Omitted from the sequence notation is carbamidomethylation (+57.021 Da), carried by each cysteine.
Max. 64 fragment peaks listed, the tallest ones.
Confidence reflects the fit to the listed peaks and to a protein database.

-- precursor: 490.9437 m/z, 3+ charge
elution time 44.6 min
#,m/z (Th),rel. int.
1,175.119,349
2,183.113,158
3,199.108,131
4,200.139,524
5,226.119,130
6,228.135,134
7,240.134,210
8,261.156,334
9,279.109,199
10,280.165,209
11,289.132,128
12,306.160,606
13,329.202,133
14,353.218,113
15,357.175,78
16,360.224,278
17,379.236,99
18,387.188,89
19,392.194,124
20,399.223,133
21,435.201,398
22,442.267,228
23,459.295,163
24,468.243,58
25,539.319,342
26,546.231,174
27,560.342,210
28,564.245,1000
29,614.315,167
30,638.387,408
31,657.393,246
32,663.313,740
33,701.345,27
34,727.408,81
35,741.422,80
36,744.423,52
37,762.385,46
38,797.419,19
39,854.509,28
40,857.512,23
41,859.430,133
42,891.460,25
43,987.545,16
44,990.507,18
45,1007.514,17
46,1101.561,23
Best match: NLEKEISPTVVNK (prob. 0.99)
Calculated mass: 1469.8090 Da | Precursor error: +0.2 ppm | Share of listed intensity explained: 33% | Cleavages seen: 9 of 12 | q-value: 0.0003 | From protein: Heparin cofactor 2 (LOC106580206, A0A1S3NM66) | Residues: 382-394 | Organism: Salmo salar
Labelled peaks:
261.16	y2
360.22	y3
459.30	y4
560.34	y5
657.39	y6
329.20	y6 2+
744.42	y7
857.51	y8
228.14	b2
357.18	b3
614.32	b5
727.41	b6
442.27	y4-NH3
468.24	b4-NH3
200.14	a2
387.19	EKE internal
399.22	ISPT internal

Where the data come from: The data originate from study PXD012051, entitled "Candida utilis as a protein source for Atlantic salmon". The biological source of the sample is Salmo salar. Plasma diluted to 40 µg protein, in-solution trypsin digestion, ZipTip C18 cleanup; nanoLC on 50 cm Acclaim PepMap C18 coupled to Q Exactive, DDA top-10 HCD, label-free MS1 quantification with MaxQuant. Protease used: trypsin. The instrument was Q Exactive.